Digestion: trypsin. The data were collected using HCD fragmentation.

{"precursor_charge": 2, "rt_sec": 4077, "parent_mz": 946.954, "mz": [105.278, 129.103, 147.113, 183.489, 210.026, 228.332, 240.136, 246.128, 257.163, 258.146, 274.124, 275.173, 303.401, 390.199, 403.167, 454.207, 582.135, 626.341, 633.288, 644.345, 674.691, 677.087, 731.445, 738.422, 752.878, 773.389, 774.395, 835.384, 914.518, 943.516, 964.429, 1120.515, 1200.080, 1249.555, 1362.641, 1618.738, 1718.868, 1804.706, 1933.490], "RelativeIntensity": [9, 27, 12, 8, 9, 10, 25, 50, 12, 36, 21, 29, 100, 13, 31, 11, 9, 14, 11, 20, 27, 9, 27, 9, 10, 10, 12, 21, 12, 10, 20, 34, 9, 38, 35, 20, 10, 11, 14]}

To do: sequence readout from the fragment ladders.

Precursor neutral mass is 1891.893 Da (m/z 946.954, charge state 2+).

y series (read from the C-terminus; start 19.018, water plus a proton):
y1 147.113: +128.095 = K
y2 275.173: +128.060 = Q
y3 390.199: +115.026 = D
y5 633.288: +243.089 = a gap, perhaps D + Q, or E + N, or G + W
y7 835.384: +202.096 = a gap, perhaps A + M, or T + T
y8 964.429: +129.045 = E
y 1120.515: +156.086 = a gap, perhaps R, or G + V
y 1249.555: +129.040 = E
y 1362.641: +113.086 = L/I
End of the y ladder to MH+: 530.26 = an unassigned stretch

b ladder from the N-terminus, baseline proton = 1.007:
b2 274.124: +273.117 = a gap, perhaps C(+57.02) + L/I, or S + W
b3 403.167: +129.043 = E
b5 644.345: +241.178 = a gap, perhaps K + L/I
b6 773.389: +129.044 = E
b 1618.738: +845.349 = an unassigned stretch
How far from the last b ion to MH+ minus water? 256.15 = a gap, perhaps K + Q

Given the precursor mass, the b ion at 403.167 and the y ion at 1362.641 break bonds that are 128.10 apart: K

So far the sequence reads [273.117 Da]EKLE[156.086 Da]E[202.096 Da][243.089 Da]DQK, with masses in place of the unread parts. I and L are not distinguished.

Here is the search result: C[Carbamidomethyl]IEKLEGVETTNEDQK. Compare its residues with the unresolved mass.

Gap 273.117 -> C[Carbamidomethyl]I (273.115)
Gap 156.086 -> GV (156.090)
Gap 202.096 -> TT (202.095)
Gap 243.089 -> NE (243.086)
Calculated mass 1891.883 Da; observed 1891.893 Da.

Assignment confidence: near certain, 99%
Explained peaks: 246.13 = a2, 1249.56 = y11, 258.15 = y2-17, 1362.64 = y12, 1120.52 = y10, 403.17 = b3, 275.17 = y2, 129.10 = y1-18, 835.38 = y7, 274.12 = b2, 964.43 = y8, 644.35 = b5, 1618.74 = b14, 626.34 = b5-18, 390.20 = y3, 147.11 = y1, 257.16 = y2-18, 633.29 = y5, 773.39 = b6